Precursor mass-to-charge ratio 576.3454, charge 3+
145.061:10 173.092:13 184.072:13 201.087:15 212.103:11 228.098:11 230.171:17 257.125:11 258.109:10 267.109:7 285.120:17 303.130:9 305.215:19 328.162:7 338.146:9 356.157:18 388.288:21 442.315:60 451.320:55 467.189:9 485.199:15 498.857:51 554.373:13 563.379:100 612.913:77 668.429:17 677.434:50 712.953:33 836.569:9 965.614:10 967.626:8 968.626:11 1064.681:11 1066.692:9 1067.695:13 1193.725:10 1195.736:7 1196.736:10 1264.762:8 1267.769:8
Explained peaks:
y1 +K[+304.2071]: 451.320
y2(2+) +K[+304.2071]: 442.315
y3(2+) +L: 498.857
y4(2+) +E: 563.379
y5(2+) +V: 612.913
y6(2+) +E: 677.434
y7(2+) +A: 712.953
b2 +GS: 145.061
b4 +GT: 303.130
y4-H2O(2+): 554.373
y6-H2O(2+): 668.429
b3-H2O: 184.072
b4-H2O: 285.120
b5-H2O: 356.157
b6-H2O: 485.199
internal TA: 173.092
internal AE: 201.087
intact tag: 305.215
Possible sequences:
1. GSGTAEVELK[+304.2071]K[+304.2071] - 0.99
Monoisotopic mass: 1726.0122 Da; Error: +1.3 ppm; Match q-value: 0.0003; Protein: Pyruvate kinase PKM (Pkm, P52480); Organism: Mus musculus

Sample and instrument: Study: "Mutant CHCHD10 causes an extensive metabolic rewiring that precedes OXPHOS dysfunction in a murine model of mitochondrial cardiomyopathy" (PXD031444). Organism: Mus musculus. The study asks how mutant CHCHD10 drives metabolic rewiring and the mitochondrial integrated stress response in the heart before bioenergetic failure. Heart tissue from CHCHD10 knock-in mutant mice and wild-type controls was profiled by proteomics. Recorded for this sample: material: heart. Digestion: trypsin. MS2 spectra: HCD, acquired on Orbitrap Fusion Lumos.